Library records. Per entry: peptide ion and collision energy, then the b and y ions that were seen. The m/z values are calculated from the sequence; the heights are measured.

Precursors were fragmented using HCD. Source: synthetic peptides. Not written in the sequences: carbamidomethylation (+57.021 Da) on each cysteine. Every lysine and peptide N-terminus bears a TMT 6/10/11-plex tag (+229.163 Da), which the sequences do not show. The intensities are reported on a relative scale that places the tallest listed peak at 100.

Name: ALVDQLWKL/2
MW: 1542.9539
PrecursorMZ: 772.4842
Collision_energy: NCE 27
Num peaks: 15
301.207 25 b1
414.291 27 b2
489.360 26 y2
513.360 32 b3
628.387 83 b4
675.439 30 y3
706.937 100 b8^2
756.445 15 b5
788.523 13 y4
869.529 26 b6
916.582 61 y5
1031.609 18 y6
1055.609 10 b7
1130.677 14 y7
1243.761 15 y8

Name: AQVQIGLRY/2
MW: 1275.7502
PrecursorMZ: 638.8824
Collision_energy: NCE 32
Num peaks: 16
182.081 8 y1
301.207 41 b1
338.182 9 y2
429.266 43 b2
451.266 4 y3
508.288 20 y4
528.334 45 b3
548.345 60 b8^2
621.372 14 y5
656.393 100 b4
749.430 30 y6
769.477 58 b5
826.498 66 b6
848.499 30 y7
939.582 28 b7
976.557 49 y8

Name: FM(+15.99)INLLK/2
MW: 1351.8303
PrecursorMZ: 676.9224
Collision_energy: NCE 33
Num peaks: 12
376.276 100 y1
377.239 76 b1
489.360 56 y2
524.274 31 b2
602.444 32 y3
637.358 17 b3
716.487 67 y4
751.401 14 b4
829.571 36 y5
864.485 19 b5
976.606 17 y6
977.569 22 b6

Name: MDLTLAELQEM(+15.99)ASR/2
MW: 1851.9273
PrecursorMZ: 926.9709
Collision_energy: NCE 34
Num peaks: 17
175.119 41 y1
262.151 10 y2
333.188 11 y3
361.211 23 b1
476.238 100 b2
480.223 8 y4
589.322 22 b3
690.369 33 b4
803.453 24 b5
874.491 38 b6
1003.533 42 b7
1050.488 7 y9
1116.617 16 b8
1244.676 11 b9
1264.620 10 y11
1373.718 9 b10
1377.704 10 y12

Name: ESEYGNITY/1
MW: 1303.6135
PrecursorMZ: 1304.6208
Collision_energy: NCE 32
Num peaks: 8
359.213 16 b1
446.245 11 b2
575.287 46 b3
738.351 28 b4
795.372 28 b5
909.415 100 b6
1022.499 37 b7
1123.547 15 b8

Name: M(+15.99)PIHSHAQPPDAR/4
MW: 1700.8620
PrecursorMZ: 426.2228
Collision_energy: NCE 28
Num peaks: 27
175.119 7 y1
181.095 1 y3^2
229.622 6 y4^2
246.156 100 y2
278.148 70 y5^2
316.836 7 b6^3
340.515 5 b7^3
361.183 21 y3
362.704 6 b4^2
377.206 24 b1
383.201 40 b8^3
406.220 8 b5^2
415.552 1 b9^3
458.236 72 y4
474.258 3 b2
474.750 51 b6^2
489.741 3 y9^2
510.268 66 b7^2
555.289 93 y5
558.271 8 y10^2
574.298 48 b8^2
587.342 5 b3
683.347 2 y6
724.401 7 b4
754.384 2 y7
811.433 7 b5
891.443 2 y8

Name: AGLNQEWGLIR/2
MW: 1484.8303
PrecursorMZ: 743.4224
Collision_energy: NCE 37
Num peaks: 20
175.119 100 y1
288.203 12 y2
301.207 41 b1
358.229 40 b2
401.287 5 y3
458.309 18 y4
471.313 36 b3
585.356 36 b4
644.388 70 y5
713.414 45 b5
773.430 13 y6
842.457 97 b6
901.489 14 y7
1015.532 24 y8
1028.536 15 b7
1085.558 58 b8
1128.616 10 y9
1185.637 44 y10
1198.642 28 b9
1311.726 24 b10

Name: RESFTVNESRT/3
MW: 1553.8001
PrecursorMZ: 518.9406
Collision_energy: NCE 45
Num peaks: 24
120.066 11 y1
193.639 40 b1^2
258.161 32 b2^2
276.167 10 y2
301.677 34 b3^2
363.199 100 y3
375.211 19 b4^2
386.271 13 b1
425.735 72 b5^2
475.269 32 b6^2
492.241 26 y4
515.314 5 b2
532.290 71 b7^2
596.812 20 b8^2
602.346 10 b3
606.284 90 y5
705.353 61 y6
749.414 8 b4
850.462 21 b5
949.530 7 b6
953.469 4 y8
1040.501 6 y9
1063.573 7 b7
1169.543 4 y10

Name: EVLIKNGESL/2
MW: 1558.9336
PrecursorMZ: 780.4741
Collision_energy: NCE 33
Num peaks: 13
359.213 57 b1
458.281 47 b2
521.357 33 b5^2
571.365 52 b3
578.379 28 b6^2
606.889 21 b7^2
671.411 100 b8^2
684.449 40 b4
714.927 43 b9^2
876.499 37 y6
989.583 27 y7
1102.667 21 y8
1201.735 23 y9